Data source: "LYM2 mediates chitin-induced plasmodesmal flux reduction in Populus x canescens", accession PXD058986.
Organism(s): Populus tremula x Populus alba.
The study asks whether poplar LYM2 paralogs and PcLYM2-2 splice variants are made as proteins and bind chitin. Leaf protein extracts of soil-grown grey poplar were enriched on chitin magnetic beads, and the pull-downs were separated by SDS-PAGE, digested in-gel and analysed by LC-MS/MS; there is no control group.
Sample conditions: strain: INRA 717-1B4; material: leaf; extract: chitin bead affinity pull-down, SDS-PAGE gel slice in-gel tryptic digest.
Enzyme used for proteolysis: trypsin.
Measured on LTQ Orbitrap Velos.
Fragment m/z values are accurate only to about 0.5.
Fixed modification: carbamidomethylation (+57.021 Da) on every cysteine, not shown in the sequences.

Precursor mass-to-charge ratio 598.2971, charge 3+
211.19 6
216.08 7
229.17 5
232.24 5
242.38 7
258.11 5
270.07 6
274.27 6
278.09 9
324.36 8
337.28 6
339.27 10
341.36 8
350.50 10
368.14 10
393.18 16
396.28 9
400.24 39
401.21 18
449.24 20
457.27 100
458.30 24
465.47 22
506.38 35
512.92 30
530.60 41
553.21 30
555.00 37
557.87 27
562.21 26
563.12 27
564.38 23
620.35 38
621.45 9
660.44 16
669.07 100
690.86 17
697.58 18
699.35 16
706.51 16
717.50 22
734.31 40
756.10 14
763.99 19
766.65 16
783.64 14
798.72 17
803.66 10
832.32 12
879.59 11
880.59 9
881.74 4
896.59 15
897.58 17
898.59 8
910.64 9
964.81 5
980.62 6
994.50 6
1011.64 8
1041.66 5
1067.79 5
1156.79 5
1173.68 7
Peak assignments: 232.24 y_2 +GR | 400.24 y_4 +PA | 457.27 y_5 +G | 229.17 y_5^2 | 620.35 y_6 +Y | 734.31 y_7 +N | 897.58 y_8 +Y | 1011.64 y_9 +N | 506.38 y_9^2 | 699.35 y_12^2 +LSW | 396.28 b_4 | 896.59 b_8 | 530.60 b_9^2 +Y | 1173.68 b_10 +N | 669.07 b_11^2 +Y | 697.58 b_12^2 +G | 994.50 y_9-17 | 458.30 y_5 iso1 | 621.45 y_6 iso1 | 898.59 y_8 iso1
Shortlist:
#1 GPLQLSWNYNYGPAGR, about even
#2 GPIQLSWNYNYGPAGR, about even
I/L variants: identical fragment masses.
Neutral mass: 1791.869 Da